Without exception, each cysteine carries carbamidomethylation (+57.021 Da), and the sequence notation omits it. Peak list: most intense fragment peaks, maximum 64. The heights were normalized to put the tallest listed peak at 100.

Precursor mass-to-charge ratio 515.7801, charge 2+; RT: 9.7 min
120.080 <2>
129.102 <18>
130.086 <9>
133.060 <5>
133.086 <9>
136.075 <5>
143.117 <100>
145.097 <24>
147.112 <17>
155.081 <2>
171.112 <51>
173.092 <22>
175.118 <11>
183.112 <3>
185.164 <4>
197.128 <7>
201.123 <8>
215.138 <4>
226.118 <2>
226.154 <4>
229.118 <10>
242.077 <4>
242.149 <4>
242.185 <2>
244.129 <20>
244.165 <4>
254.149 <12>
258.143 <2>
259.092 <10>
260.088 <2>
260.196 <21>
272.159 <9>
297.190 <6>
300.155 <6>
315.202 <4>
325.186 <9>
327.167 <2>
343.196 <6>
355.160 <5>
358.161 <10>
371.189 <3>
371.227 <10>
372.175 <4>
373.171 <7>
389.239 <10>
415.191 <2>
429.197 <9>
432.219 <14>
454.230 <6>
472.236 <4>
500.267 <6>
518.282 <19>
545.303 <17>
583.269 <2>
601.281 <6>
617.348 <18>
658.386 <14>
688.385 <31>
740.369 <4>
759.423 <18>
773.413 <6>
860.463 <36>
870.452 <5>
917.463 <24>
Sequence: LGSDLIQER 0.99
PTMs: none; Chemical formula: C43H75N13O16; Calculated mass: 1029.5455 Da; Precursor error: +0.2 ppm; Intensity explained: 36%; Observed mass: 1029.546 Da; Peptide ends: one end was not made by the enzyme; Order taken from the database: Q7-E8
Peak annotations:
- a2, 143.117
- b2, 171.112
- y1, 175.118
- internal GSD-18, 242.077
- b3, 258.143
- internal GSD, 260.088
- b4-18, 355.160
- internal IQE, 371.189
- b4, 373.171
- y3-17, 415.191
- y3, 432.219
- y4, 545.303
- y5, 658.386
- y6, 773.413
- y8, 917.463

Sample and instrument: Cleavage enzyme: trypsin. Peptides were fragmented with HCD and the spectra were recorded on Q Exactive HF.